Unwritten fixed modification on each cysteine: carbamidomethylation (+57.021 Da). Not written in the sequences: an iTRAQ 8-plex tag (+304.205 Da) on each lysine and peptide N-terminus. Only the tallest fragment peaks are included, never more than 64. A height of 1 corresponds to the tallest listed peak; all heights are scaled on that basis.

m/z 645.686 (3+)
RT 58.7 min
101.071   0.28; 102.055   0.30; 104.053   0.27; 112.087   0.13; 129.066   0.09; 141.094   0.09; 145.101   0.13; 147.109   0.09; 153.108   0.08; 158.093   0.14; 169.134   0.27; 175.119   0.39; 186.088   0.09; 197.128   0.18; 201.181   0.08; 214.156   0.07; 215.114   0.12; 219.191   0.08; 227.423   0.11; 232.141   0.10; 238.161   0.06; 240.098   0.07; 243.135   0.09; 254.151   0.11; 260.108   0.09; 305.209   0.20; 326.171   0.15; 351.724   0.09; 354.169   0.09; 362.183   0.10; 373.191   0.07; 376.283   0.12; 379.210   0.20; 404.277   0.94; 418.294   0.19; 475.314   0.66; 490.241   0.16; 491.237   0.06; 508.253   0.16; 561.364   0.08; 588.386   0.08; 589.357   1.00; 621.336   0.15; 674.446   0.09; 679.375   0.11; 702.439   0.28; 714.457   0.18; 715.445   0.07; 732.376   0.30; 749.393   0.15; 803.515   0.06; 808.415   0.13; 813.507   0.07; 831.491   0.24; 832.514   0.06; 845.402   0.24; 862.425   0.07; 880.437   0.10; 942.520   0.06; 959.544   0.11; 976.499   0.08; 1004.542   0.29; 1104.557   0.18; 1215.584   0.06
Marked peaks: b3 (589.357) | b1 (404.277) | b2 (475.314) | y1 (175.119) | y6-NH3 (732.376) | immonium E (102.055) | immonium Q (101.071) | b4 (702.439) | immonium M (104.053) | b5 (831.491) | y3 (379.210) | y9 (1104.557) | y4-H2O (490.241) | y4 (508.253) | y6 (749.393) | y5 (621.336) | y1-NH3 (158.093) | immonium R-NH3 (112.087) | a1 (376.283) | y2-NH3 (215.114) | y3-NH3 (362.183) | y7 (880.437) | y2 (232.141) | internal AN (186.088) | internal LEQ(-nh3) (354.169) | internal MQ (260.108) | a4 (674.446) | internal LE (243.135) | y8-NH3 (976.499) | a3 (561.364) | y7-H2O (862.425) | internal LMQ (373.191) | y10-H2O (1215.584) | b6 (942.520)
Putative IDs:
  VANLEQ(-nh3)LMQLEFGR (0.35)
  another sequence or form (0.65)

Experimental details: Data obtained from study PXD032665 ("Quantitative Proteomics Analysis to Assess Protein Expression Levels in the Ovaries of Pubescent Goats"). Taxon: Capra hircus. Conditions of this sample: strain: Anhui white goat; material: ovary; itraq mix: prepubertal and pubertal ovaries. The digestion used trypsin. Measurements were performed with Q Exactive HF as the instrument.